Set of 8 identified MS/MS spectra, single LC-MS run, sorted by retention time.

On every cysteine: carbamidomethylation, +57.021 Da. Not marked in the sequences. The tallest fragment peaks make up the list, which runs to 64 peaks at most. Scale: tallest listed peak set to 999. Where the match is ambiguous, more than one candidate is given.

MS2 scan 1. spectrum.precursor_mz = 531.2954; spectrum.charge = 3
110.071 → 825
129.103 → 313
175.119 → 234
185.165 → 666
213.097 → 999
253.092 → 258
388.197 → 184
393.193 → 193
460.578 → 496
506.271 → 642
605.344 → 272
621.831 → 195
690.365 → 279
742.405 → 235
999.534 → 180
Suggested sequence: LVHDKKEHVLMSR
How sure: 0.99
Matched intensity: 75%
Protein match: Peptidase M20 dimerisation domain-containing protein (DPMN_000796, A0A9D4RS62)
Position in protein: 293-305
Measured neutral mass: 1590.864 Da
What each peak is: immonium H 110.071, a2 185.165, y4 506.271, y11³⁺ 460.578, y11²⁺ 690.365, y5 605.344, internal HD 253.092, y6 742.405, y1 175.119, y10²⁺ 621.831, y3 393.193, y8 999.534

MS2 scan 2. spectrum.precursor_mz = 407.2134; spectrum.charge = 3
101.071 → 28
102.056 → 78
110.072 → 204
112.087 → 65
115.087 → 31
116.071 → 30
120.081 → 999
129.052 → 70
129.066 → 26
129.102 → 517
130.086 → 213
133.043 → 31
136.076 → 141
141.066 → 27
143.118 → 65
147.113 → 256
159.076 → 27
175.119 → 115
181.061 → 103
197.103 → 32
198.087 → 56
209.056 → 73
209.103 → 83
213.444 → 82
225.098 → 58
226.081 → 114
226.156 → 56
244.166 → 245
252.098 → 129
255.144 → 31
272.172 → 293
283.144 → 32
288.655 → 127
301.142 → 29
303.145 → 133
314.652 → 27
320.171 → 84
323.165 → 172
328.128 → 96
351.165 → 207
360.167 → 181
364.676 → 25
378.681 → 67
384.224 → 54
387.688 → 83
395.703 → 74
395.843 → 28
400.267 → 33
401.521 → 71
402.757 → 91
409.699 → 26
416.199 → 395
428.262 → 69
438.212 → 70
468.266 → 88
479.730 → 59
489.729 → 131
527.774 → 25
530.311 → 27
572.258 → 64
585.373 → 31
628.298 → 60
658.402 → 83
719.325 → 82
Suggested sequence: FYRHDVGTPK
How sure: 0.99
Matched intensity: 49%
Protein match: VWFD domain-containing protein (DPMN_056666, A0A9D4HTT9)
Position in protein: 342-351
Measured neutral mass: 1218.618 Da
What each peak is: immonium F 120.081, y1-H2O 129.102, y1 147.113, y2 244.166, y1-NH3 130.086, b5-H2O²⁺ 351.165, immonium H 110.072, b5²⁺ 360.167, immonium Y 136.076, b5 719.325, b7²⁺ 438.212, immonium R-NH3 112.087, internal YRHD 572.258, b8-H2O²⁺ 479.730, y2-H2O 226.156, y4-H2O 384.224, a2 283.144, b6²⁺ 409.699, y9-H2O²⁺ 527.774

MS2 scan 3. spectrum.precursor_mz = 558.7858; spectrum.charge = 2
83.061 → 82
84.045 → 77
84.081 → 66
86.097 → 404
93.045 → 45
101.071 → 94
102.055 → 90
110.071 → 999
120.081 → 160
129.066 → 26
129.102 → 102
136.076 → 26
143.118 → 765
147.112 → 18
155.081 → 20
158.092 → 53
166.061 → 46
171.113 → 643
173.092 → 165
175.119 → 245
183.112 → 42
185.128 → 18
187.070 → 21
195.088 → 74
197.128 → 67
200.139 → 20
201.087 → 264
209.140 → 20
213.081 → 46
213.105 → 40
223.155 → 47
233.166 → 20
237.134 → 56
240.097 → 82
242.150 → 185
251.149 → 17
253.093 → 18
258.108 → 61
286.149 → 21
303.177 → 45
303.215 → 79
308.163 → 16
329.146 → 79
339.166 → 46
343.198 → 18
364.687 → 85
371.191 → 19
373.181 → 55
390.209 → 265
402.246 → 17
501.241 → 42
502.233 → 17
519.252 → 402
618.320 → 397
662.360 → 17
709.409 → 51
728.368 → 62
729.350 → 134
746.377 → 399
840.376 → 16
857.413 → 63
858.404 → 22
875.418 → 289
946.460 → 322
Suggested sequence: GLAEQVESQR
How sure: 0.99
Matched intensity: 71%
Protein match: Myosin motor domain-containing protein (DPMN_026642, A0A9D4RDQ0)
Position in protein: 1429-1438
Measured neutral mass: 1115.557 Da
What each peak is: a2 143.118, b2 171.113, immonium L/I 86.097, y4 519.252, y6 746.377, y5 618.320, y8 946.460, y7 875.418, y3 390.209, internal AE 201.087, y1 175.119, b3 242.150, internal AE-CO 173.092, y6-NH3 729.350, immonium Q 101.071, immonium E 102.055, y6-H2O²⁺ 364.687, internal EQ-H2O 240.097, internal AEQ 329.146, immonium E-H2O 84.045, y7-H2O 857.413, y6-H2O 728.368, internal EQ 258.108, y3-NH3 373.181, y1-NH3 158.092, y2 303.177, y4-H2O 501.241, y2-NH3 286.149, b4 371.191, a4 343.198, internal LA 185.128

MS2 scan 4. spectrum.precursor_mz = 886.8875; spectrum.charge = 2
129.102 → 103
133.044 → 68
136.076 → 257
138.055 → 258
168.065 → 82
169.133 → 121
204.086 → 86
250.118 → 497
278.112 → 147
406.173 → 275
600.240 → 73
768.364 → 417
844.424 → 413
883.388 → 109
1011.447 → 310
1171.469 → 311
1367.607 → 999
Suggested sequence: NYQPVCGADGTTYGNR
How sure: 0.90
Matched intensity: 77%
Measured neutral mass: 1771.760 Da
What each peak is: y13 1367.607, a2 250.118, y7 768.364, y11 1171.469, y10 1011.447, b3 406.173, immonium Y 136.076, b2 278.112, y8 883.388, internal PVCGAD 600.240, immonium C(cam) 133.044

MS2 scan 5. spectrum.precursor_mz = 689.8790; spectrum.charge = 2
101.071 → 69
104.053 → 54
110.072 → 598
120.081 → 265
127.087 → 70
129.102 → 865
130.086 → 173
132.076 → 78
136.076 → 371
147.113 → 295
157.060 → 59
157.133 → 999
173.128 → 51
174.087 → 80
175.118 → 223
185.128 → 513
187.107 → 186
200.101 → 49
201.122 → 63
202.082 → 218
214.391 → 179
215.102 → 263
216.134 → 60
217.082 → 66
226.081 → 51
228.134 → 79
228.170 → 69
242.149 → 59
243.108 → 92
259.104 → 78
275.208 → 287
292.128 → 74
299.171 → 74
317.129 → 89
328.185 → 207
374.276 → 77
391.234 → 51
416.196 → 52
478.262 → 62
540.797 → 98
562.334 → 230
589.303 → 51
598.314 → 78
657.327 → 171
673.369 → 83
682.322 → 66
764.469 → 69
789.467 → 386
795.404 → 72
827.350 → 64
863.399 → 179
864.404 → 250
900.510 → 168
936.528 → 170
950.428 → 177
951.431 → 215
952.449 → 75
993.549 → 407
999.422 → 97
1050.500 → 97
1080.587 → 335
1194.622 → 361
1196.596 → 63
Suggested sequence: ALNSGFVQGMVKK
How sure: 0.99
Matched intensity: 58%
Protein match: Thiaminase-2/PQQC domain-containing protein (DPMN_125119, A0A9D4GTD5)
Position in protein: 52-64
Measured neutral mass: 1377.743 Da
What each peak is: a2 157.133, y1-H2O 129.102, b2 185.128, y9 993.549, y7 789.467, y11 1194.622, y10 1080.587, y1 147.113, y2 275.208, immonium F 120.081, y5 562.334, internal NS 202.082, y1-NH3 130.086, y8 936.528, y10²⁺ 540.797, internal QGM 317.129, y6-NH3 673.369, internal NS-CO 174.087, internal LN 228.134, internal NSG 259.104, y3 374.276, b3 299.171, internal SGF 292.128, internal VK 228.170, immonium Q 101.071, immonium M 104.053, internal VQGM 416.196, y11-NH3²⁺ 589.303

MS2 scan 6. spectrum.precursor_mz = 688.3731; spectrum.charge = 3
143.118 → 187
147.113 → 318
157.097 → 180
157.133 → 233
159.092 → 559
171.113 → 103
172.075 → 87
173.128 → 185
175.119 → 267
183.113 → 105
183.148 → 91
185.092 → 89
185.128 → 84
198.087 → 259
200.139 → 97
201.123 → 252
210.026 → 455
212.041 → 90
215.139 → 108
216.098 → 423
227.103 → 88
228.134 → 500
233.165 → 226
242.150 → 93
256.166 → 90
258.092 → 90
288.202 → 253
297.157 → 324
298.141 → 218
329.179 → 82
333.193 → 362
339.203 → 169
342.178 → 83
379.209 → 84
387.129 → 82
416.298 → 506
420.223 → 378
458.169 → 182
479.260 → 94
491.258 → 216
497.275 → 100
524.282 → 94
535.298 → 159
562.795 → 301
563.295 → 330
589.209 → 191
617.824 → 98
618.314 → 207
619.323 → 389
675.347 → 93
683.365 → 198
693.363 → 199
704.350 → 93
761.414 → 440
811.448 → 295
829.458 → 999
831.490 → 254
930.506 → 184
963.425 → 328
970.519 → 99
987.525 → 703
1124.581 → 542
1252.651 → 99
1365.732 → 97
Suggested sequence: GGINTVGVLQHGTPLGAASWK
How sure: 0.99
Matched intensity: 66%
Protein match: Uncharacterized protein (DPMN_045246, A0A9D4HZQ6)
Position in protein: 225-245
Measured neutral mass: 2062.097 Da
What each peak is: y8 829.458, y10 987.525, immonium W 159.092, y11 1124.581, b3 228.134, y15²⁺ 761.414, internal NT 216.098, y6 619.323, y3 420.223, y2 333.193, y11²⁺ iso1 563.295, y1 147.113, y11²⁺ 562.795, y8-H2O 811.448, internal NT-H2O 198.087, internal TV 201.123, y4 491.258, y12-NH3²⁺ 618.314, y13²⁺ 683.365, internal GI-CO 143.118, internal TV-CO 173.128, y9 930.506, internal VG 157.097, internal PLGA 339.203, internal TV-H2O 183.113, internal GI 171.113, internal PLGAAS 497.275, y12 1252.651, b13²⁺ 617.824, a3 200.139, y13 1365.732, b6-H2O 524.282, internal LQ 242.150, internal VGV 256.166, internal LQH 379.209, b4 342.178, internal INT 329.179

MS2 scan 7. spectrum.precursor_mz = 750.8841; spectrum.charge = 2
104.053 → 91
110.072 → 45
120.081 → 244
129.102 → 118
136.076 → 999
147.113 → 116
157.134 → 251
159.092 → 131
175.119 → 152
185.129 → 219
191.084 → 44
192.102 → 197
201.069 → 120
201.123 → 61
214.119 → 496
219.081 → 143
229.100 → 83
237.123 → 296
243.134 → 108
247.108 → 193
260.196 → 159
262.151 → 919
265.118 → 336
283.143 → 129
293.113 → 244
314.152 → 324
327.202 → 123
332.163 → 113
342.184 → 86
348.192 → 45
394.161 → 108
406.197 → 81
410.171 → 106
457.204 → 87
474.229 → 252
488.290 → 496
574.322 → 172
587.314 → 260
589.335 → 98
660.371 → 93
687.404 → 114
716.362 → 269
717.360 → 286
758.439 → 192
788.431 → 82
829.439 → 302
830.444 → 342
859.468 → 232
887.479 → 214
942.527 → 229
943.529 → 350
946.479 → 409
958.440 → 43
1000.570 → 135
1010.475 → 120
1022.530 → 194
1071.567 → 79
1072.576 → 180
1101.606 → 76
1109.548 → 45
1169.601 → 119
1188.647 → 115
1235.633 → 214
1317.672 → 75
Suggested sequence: MSLFYAQATPMLK
How sure: 0.99
Matched intensity: 31%
Protein match: CYRIA/CYRIB Rac1 binding domain-containing protein (DPMN_083434, A0A9D3Y9B9)
Position in protein: 191-203
Measured neutral mass: 1499.754 Da
What each peak is: immonium Y 136.076, y4 488.290, b3-H2O 314.152, immonium F 120.081, y8 859.468, y9 1022.530, y2 260.196, b2 219.081, b2-H2O 201.069, y10 1169.601, y1-H2O 129.102, y1 147.113, b3 332.163, y5 589.335, y6 660.371, immonium M 104.053, internal PML 342.184, y7 788.431, internal SLF 348.192, a2 191.084

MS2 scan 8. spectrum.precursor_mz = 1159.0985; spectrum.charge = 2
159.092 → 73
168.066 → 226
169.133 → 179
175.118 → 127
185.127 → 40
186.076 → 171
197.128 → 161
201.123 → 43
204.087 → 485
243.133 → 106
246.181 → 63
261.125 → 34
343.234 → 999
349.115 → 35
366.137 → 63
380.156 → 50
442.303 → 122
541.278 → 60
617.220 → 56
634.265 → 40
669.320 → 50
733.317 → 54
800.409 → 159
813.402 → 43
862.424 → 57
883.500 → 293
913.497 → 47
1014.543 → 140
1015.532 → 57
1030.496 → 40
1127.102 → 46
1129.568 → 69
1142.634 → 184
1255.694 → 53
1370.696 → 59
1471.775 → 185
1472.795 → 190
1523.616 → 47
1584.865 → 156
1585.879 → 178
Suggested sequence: DGISNM(ox)VISEIKMPTGWVPVK
How sure: 0.90
Matched intensity: 62%
Protein match: Alpha-2-macroglobulin (DPMN_107739, A0A9D4K7I7)
Position in protein: 1509-1529
Measured neutral mass: 2316.182 Da
What each peak is: y3 343.234, y8 883.500, y13 1471.775, y10 1142.634, internal VP-CO 169.133, y14 iso1 1585.879, internal VP 197.128, y14 1584.865, y9 1014.543, y4 442.303, internal EI 243.133, immonium W 159.092, y2 246.181, internal PTGWV 541.278, b13-CH4SO 1370.696, b6-NH3 617.220, b7 733.317, b7-CH4SO 669.320, parent-CH4SO²⁺ 1127.102, internal IS 201.123, internal SNM(ox) 349.115

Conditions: Sample origin: Dreissena polymorpha. The protein sample was treated with trypsin for digestion. Analysis was carried out on Q Exactive HF.